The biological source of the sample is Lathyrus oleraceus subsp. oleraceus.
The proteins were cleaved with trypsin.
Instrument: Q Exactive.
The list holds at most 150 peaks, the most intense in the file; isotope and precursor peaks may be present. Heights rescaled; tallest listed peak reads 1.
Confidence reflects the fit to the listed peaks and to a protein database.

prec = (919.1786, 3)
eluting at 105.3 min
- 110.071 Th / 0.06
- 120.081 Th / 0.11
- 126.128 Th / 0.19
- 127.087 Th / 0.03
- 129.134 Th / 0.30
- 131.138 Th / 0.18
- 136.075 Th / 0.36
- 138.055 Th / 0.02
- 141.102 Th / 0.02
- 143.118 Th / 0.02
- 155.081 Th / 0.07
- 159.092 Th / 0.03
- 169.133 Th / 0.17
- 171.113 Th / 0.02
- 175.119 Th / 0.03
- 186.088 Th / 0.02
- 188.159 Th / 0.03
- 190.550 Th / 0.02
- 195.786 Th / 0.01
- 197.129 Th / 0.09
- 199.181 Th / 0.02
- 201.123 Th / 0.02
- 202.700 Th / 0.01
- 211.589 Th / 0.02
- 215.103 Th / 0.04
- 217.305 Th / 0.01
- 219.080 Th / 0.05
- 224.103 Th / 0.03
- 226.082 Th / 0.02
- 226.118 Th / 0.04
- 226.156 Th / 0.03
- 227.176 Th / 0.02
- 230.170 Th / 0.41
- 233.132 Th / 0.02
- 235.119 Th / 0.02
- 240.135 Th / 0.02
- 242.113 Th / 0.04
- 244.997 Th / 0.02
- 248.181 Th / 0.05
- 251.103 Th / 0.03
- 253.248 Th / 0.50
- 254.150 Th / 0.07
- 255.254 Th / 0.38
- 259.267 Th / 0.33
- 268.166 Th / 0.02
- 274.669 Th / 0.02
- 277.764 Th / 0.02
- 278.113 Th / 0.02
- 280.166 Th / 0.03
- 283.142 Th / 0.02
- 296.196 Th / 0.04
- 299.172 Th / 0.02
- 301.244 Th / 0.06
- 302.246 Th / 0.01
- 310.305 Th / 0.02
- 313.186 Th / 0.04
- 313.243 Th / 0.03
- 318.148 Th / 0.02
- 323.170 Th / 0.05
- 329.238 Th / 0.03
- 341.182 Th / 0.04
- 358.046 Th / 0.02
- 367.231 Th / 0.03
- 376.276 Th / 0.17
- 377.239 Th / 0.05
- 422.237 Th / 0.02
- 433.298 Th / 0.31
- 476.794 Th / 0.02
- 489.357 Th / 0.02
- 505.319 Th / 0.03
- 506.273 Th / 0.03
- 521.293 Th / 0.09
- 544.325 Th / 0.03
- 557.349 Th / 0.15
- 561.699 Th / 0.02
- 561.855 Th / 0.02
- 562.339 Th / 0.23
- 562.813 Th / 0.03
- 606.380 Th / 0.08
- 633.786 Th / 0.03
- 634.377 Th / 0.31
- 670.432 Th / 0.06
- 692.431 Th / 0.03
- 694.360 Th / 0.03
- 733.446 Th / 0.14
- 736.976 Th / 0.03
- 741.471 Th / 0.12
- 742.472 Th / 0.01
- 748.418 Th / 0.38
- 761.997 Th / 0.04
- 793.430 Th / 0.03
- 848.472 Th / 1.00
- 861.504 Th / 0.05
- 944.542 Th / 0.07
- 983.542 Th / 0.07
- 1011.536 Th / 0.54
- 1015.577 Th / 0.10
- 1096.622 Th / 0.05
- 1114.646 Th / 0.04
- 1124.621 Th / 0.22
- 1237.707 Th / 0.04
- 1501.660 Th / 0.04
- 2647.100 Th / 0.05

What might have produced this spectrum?
[+229.1629]-FSGLVDYIISGPVVAM[+15.9949]IWEGK[+229.1629] (fairly high)

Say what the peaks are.
b_6 (848.472) | b_7 (1011.536) | whole tag (230.170) | y_4 (748.418) | immonium Y (136.075) | y_2 (433.298) | b_4 (634.377) | reporter ion (129.134) | y_3 (562.339) | b_8 (1124.621) | reporter ion (126.128) | reporter ion (131.138) | y_1 (376.276) | internal PV-CO (169.133) | b_5 (733.446) | immonium F (120.081) | y_7-CH4SO (1015.577) | internal PV (197.129) | b_3 (521.293) | a_4 (606.380) | internal GPV (254.150) | internal GP (155.081) | y_6-CH4SO (944.542) | a_7 (983.542) | b_1 (377.239) | internal AM[+15.9949] (219.080) | a_8 (1096.622) | y_5 (861.504) | internal SGP (242.113) | internal SGPV (341.182) | b_9 (1237.707) | internal PVV (296.196) | internal VD (215.103) | y_8-CH4SO (1114.646) | immonium W (159.092) | internal SGP-H2O (224.103) | y_3-H2O (544.325) | internal GP-CO (127.087) | internal II-CO (199.181) | internal II (227.176) | internal VAM[+15.9949] (318.148) | internal IS (201.123) | internal GL-CO (143.118) | internal GL (171.113)

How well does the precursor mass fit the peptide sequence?
The mass error is +2.5 ppm, as the calculated m/z is 919.1763.

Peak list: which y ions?
y1, y2, y3, y4 and y5.